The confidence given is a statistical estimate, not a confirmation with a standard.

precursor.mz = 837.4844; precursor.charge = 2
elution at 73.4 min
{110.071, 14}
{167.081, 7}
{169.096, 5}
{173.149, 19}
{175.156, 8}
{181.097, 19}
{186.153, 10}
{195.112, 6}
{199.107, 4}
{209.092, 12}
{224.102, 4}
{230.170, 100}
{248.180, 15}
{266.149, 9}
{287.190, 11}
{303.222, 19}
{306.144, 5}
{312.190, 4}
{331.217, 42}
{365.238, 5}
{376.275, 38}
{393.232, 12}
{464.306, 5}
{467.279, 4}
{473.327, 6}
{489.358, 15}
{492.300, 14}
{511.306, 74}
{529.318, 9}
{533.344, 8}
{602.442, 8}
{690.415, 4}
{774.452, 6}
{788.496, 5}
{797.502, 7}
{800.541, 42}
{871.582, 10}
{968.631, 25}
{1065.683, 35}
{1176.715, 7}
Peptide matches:
1. (tmt)-TPT(ph)PPAPTLLK(tmt) | 99%
Modifications: a TMT 6/10/11-plex tag on the N-terminus, phosphorylation on T3 and a TMT 6/10/11-plex tag on K11; Elemental formula: C69[13C]8H131N14[15N]2O22P; Calculated mass: 1672.9571 Da; Mass error: -1.7 ppm; Bond coverage: 8 of 10; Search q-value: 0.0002; Source protein: Nuclear receptor coactivator 6 (NCOA6, Q14686); Protein positions: 1878-1888; Organism: Homo sapiens; Precursor neutral mass: 1672.954 Da
Fragment matches:
169.096 → int(PA)
181.097 → int(PT-H2O)
195.112 → int(PP)
199.107 → int(PT)
230.170 → cleaved tag
266.149 → int(PPA)
303.222 → a1+
312.190 → int(PTL)
331.217 → b1+
376.275 → y1+
489.358 → y2+
511.306 → b3-H3PO4+
533.344 → y8++
602.442 → y3+
788.496 → p-H3PO4++
800.541 → y5+
871.582 → y6+
968.631 → y7+
1065.683 → y8+

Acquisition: The biological material was derived from Homo sapiens. Conditions of this sample: strain: HuCCT1; material: biliary tract cancer cells; extract: IMAC phosphopeptide enrichment. Protease: trypsin. Recorded on Q Exactive.